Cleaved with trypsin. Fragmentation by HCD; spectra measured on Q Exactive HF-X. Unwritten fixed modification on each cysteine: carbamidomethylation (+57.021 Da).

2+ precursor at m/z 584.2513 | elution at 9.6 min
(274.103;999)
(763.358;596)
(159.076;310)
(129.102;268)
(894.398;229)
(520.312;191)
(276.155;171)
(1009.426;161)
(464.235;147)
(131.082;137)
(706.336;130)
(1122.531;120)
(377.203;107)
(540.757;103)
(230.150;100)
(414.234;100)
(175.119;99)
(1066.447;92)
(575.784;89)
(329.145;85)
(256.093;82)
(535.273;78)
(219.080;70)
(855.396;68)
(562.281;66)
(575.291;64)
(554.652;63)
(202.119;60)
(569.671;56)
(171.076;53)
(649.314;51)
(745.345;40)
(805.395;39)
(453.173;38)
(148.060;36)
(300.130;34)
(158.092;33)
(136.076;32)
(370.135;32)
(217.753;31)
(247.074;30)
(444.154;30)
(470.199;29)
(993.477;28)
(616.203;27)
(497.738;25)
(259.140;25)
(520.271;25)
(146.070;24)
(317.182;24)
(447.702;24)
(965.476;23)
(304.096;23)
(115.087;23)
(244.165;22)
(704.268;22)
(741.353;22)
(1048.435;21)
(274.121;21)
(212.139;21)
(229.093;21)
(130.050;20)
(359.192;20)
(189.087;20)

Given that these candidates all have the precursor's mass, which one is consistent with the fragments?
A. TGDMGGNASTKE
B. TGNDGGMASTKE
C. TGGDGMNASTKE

Result: A, TGDMGGNASTKE. The b and y ions that match come to 15 for A, 9 for B and 10 for C.

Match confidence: high, 99%
Peak labels:
148.060	y1
276.155	y2
377.203	y3
464.235	y4
535.273	y5
649.314	y6
706.336	y7
763.358	y8
894.398	y9
447.702	y9++
1009.426	y10
1066.447	y11
159.076	b2
274.103	b3
704.268	b8
130.050	y1-H2O
359.192	y3-H2O
745.345	y8-H2O
1048.435	y11-H2O
256.093	b3-H2O
444.154	b5-H2O
616.203	b7-NH3
131.082	a2
171.076	internal-ST-H2O
189.087	internal-ST
212.139	internal-TK-H2O
219.080	internal-DM-CO
229.093	internal-GGN
230.150	internal-TK
247.074	internal-DM
300.130	internal-GGNA
304.096	internal-GDM
317.182	internal-STK